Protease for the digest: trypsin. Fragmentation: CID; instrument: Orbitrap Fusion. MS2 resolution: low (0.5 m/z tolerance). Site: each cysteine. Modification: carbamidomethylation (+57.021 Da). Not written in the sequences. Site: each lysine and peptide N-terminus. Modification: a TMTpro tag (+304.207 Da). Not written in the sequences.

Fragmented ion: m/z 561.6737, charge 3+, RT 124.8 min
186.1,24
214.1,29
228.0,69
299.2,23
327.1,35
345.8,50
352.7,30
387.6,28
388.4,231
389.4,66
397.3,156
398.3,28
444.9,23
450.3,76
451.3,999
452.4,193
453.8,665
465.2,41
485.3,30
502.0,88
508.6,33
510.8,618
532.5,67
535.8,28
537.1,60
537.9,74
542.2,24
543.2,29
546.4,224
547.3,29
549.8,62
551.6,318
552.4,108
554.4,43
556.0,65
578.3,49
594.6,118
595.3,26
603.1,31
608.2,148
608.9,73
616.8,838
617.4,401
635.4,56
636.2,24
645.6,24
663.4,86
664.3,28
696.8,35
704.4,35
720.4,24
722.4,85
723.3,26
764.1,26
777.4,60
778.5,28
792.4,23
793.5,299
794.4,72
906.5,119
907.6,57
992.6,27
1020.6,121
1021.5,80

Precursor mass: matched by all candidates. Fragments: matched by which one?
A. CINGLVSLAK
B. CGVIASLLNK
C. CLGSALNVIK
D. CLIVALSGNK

C = CLGSALNVIK. The number of matched b and y ions is 5 for A, 2 for B, 11 for C and 4 for D.

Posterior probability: 0.99
Labelled peaks: [(388.4, "b5-H2O^2"), (397.3, "b5^2"), (451.3, "y1"), (452.4, "y1 iso1"), (453.8, "b6^2"), (465.2, "b1"), (502.0, "b7-H2O^2"), (510.8, "b7^2"), (546.4, "y2-H2O"), (547.3, "y2-H2O iso1"), (551.6, "b8-H2O^2"), (578.3, "b2"), (616.8, "b9^2"), (635.4, "b3"), (636.2, "b3 iso1"), (663.4, "y3"), (664.3, "y3 iso1"), (704.4, "b4-H2O"), (722.4, "b4"), (723.3, "b4 iso1"), (777.4, "y4"), (778.5, "y4 iso1"), (793.5, "b5"), (794.4, "b5 iso1"), (906.5, "b6"), (907.6, "b6 iso1"), (1020.6, "b7"), (1021.5, "b7 iso1")]